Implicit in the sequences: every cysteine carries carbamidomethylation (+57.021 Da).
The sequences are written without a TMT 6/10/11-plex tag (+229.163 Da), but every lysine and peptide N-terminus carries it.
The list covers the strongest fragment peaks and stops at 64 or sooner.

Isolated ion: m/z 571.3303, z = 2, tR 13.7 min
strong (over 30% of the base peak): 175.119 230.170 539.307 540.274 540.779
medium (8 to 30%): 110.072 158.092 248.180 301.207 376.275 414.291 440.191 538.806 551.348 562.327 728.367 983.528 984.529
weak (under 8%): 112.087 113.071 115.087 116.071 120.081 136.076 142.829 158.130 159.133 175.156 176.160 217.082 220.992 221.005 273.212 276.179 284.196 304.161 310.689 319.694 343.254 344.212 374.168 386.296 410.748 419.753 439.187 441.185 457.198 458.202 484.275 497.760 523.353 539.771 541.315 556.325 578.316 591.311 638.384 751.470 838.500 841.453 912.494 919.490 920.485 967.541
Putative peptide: ALHSLSER (prob. 0.99)
Modified residues: only the fixed ones | Mass error: +0.6 ppm | Cleavages seen: 7 of 7 | From protein: Fis family transcriptional regulator (DQK91_17260, A0A6P1ZC21) | Position in protein: 177-184 | Measured neutral mass: 1140.646 Da
Peaks accounted for: 110.072 (imm(H)); 112.087 (imm(R-17)); 158.092 (y1-17); 175.119 (y1); 230.170 (cleaved tag); 273.212 (a1); 301.207 (b1); 304.161 (y2); 310.689 (b4-18^2+); 319.694 (b4^2+); 374.168 (y3-17); 386.296 (a2); 410.748 (b6-18^2+); 414.291 (b2); 419.753 (b6^2+); 484.275 (b7^2+); 523.353 (a3); 551.348 (b3); 562.327 (prec-18^2+); 591.311 (y5); 638.384 (b4); 728.367 (y6); 751.470 (b5); 838.500 (b6); 841.453 (y7); 967.541 (b7)

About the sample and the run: Source species: Oceanidesulfovibrio marinus. Conditions of this sample: run type: fraction series; strain: CS1; material: cells. Protease used: trypsin. How were the spectra acquired? On Q Exactive Plus, using HCD.